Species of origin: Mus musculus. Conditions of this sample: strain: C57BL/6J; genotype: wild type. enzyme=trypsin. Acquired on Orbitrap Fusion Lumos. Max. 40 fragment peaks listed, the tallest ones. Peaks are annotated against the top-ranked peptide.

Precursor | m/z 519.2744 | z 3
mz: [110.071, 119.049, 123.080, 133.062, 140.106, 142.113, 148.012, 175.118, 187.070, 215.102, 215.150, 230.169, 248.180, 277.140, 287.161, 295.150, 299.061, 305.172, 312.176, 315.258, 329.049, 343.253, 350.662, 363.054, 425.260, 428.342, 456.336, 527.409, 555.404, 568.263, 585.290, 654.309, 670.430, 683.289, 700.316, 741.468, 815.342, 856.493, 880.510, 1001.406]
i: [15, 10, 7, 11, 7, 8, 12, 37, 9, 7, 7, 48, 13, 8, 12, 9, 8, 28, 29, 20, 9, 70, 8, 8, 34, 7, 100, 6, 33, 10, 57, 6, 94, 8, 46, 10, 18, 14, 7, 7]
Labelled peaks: imm(H) = 110.071, y1 = 175.118, int(DA) = 187.070, int(VD) = 215.102, intact tag = 230.169, y2-NH3 = 295.150, y2 = 312.176, a1 = 315.258, b1 = 343.253, y5²⁺ = 350.662, y3 = 425.260, a2 = 428.342, b2 = 456.336, a3 = 527.409, b3 = 555.404, y4-NH3 = 568.263, y4 = 585.290, b4 = 670.430, y5-NH3 = 683.289, y5 = 700.316, b5 = 741.468, y6 = 815.342, b6 = 856.493, y8 = 1001.406
Shortlist:
1. (+229.16)-LLVDADN(+0.98)C(+57.02)LHR: 99%
PTMs: a TMT 6/10/11-plex tag on the N-terminus, deamidation on N7 and carbamidomethylation on C8
Molecular formula: C63[13C]4H111N18[15N]O21S
Monoisotopic mass: 1554.8027 Da
Error: -0.9 ppm
Matched intensity: 81%
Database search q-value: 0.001
Protein match: Constitutive coactivator of PPAR-gamma-like protein 1 (FAM120A, Q6A0A9)
Protein's organism: Mus musculus
Measured neutral mass: 1554.801 Da